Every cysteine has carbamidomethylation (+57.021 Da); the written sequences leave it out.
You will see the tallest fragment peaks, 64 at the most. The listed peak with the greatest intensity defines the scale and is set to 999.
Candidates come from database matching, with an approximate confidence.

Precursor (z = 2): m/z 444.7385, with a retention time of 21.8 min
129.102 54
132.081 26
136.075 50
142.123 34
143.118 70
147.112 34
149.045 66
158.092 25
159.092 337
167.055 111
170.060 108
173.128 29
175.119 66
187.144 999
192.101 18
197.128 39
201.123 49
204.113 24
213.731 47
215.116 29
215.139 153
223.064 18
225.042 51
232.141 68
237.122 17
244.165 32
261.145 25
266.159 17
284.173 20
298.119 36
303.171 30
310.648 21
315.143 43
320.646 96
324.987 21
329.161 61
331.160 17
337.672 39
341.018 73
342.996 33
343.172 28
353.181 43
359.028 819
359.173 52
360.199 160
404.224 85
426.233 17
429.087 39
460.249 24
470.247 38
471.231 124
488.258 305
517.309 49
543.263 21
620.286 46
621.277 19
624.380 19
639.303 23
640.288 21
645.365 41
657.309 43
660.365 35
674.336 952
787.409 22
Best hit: TLWQQGR
Confidence in the match: firm, 99%
PTMs: none; Molecular formula: C39H61N13O11; Explained intensity: 57%; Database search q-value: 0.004; From protein: Aspartyl/asparaginyl beta-hydroxylase (ASPH, Q12797); Residues: 629-635; Neutral mass: 887.462 Da; Specificity: one end was not made by the enzyme; Residues whose order the peaks leave open: T1-L2
Peak assignments: y1 (175.119) | y2 (232.141) | y3 (360.199) | y4 (488.258) | y5 (674.336) | y5 2+ (337.672) | b2 (215.139) | y1-NH3 (158.092) | y2-NH3 (215.116) | y3-NH3 (343.172) | y4-H2O (470.247) | y4-NH3 (471.231) | y5-NH3 (657.309) | y5-NH3 2+ (329.161) | b2-H2O (197.128) | a2 (187.144) | WQ internal (315.143) | imm. W (159.092)

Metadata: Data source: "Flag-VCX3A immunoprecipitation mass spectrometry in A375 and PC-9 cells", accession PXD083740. The biological material was derived from Homo sapiens. Protease for the digest: trypsin. Data were collected with HCD fragmentation on Q Exactive HF.